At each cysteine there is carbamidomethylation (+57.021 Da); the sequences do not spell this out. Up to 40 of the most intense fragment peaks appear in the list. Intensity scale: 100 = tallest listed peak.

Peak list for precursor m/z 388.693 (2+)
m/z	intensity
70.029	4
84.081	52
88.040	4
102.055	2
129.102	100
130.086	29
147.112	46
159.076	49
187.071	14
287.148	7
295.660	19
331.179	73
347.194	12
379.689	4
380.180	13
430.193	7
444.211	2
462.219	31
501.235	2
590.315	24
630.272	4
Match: GEKDEAK (0.98)
PTMs: none | Molecular formula: C31H53N9O14 | Explained intensity: 84% | Bond coverage: 4 of 6 | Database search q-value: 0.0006 | From protein: DUF853 family protein (HX798_28570, A0A7Y7ZGV1) | Location: 176-182 | Neutral mass: 775.371 Da
Fragment ions: 147.11 y1, 347.19 y3, 462.22 y4, 590.32 y5, 295.66 y5++, 187.07 b2, 430.19 b4, 630.27 b6, 129.10 y1-H2O, 130.09 y1-NH3, 444.21 y4-H2O, 287.15 y5-NH3++, 159.08 a2, 379.69 prec-H2O++, 380.18 prec-NH3++, 84.08 Imm-K-NH3, 88.04 Imm-D, 102.06 Imm-E

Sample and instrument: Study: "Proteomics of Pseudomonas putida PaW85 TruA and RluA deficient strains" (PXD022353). Derived from Pseudomonas putida KT2440. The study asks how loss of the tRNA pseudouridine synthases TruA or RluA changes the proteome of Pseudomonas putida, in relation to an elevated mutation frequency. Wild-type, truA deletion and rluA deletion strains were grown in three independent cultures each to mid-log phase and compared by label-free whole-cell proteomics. Protease for the digest: trypsin. The mass spectrometer used for acquisition was LTQ Orbitrap XL.